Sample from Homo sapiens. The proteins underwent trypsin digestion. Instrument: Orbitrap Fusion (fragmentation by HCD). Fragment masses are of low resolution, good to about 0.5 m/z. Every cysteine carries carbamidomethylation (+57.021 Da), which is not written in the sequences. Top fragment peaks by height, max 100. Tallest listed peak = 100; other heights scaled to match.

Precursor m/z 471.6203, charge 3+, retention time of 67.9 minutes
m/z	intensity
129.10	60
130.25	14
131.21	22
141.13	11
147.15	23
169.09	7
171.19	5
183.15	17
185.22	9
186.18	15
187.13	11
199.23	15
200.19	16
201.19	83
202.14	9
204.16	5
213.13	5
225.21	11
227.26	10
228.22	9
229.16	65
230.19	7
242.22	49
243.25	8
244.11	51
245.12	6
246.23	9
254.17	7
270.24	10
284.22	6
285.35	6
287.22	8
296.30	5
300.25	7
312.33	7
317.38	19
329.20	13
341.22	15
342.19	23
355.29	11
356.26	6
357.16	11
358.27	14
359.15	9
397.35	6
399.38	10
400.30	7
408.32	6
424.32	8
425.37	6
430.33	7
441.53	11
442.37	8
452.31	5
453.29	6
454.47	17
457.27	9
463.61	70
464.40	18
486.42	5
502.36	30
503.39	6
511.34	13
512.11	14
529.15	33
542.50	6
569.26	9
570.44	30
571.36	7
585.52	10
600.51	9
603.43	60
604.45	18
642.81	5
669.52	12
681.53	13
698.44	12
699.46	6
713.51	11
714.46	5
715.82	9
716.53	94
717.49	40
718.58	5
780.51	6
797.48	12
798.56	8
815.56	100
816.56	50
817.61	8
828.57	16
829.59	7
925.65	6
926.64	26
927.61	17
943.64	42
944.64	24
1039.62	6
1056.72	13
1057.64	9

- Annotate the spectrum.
    129.10 y1-18 or b2(2+)
  147.15 y1
  229.16 a2 or b4(2+)
  244.11 y2
  355.29 y3-18
  358.27 y6(2+)
  457.27 b4
  486.42 y4
  569.26 y5-18
  585.52 b10(2+) or b5
  642.81 y11(2+)
  698.44 b6
  699.46 b6+i
  828.57 y7
  829.59 y7+i

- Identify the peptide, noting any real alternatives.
  QKLSKLQTIEPK (0.99)

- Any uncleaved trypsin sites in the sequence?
  2: after K2 and K5.